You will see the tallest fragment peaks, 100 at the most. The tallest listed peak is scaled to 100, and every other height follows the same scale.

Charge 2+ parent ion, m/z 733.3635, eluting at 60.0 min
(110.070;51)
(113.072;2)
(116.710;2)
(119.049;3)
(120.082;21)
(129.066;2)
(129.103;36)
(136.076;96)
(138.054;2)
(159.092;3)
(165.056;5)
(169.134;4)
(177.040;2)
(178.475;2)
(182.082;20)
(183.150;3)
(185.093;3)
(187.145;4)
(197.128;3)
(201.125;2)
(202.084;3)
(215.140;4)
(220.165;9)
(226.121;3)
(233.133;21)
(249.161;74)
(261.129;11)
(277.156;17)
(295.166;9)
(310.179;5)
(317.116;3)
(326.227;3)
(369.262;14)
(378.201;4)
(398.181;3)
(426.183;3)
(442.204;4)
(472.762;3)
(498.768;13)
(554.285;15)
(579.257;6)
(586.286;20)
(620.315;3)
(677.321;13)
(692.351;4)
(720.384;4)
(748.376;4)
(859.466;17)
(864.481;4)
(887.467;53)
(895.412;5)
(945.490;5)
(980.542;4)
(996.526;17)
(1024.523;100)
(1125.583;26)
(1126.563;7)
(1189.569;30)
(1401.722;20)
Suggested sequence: YIEDRPLHM[+15.9949]LY - almost certain
Modifications: oxidation on M9 | Molecular formula: C67H100N16O19S | Monoisotopic mass: 1464.7071 Da | Error: +3.6 ppm | Intensity explained: 69% | Backbone bonds with an ion: 8 of 10 | Protein match: Lysyl oxidase homolog 3 (LOXL3, P58215) | Position in protein: 543-553 | Observed mass: 1464.712 Da | Residues the ladder does not order: Y1-I2, E3-D4
Explained peaks:
* 1024.523 = b8
* 136.076 = immonium Y
* 249.161 = a2
* 887.467 = b7
* 110.070 = immonium H
* 1189.569 = y9
* 233.133 = internal M[+15.9949]L-CO
* 182.082 = y1
* 586.286 = b9 2+
* 859.466 = a7
* 996.526 = a8
* 277.156 = b2
* 677.321 = b5
* 261.129 = internal M[+15.9949]L
* 295.166 = y2
* 579.257 = y4
* 945.490 = y7
* 692.351 = y5
* 378.201 = a3
* 442.204 = y3

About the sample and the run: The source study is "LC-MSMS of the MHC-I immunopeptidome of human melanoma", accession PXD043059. The sample is from Homo sapiens. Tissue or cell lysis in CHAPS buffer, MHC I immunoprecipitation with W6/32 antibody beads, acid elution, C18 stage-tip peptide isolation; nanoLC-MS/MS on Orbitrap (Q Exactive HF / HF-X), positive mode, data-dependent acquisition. The sample: extract: MHC class I immunoprecipitated peptides. Take into account that no protease digestion was applied to these peptides.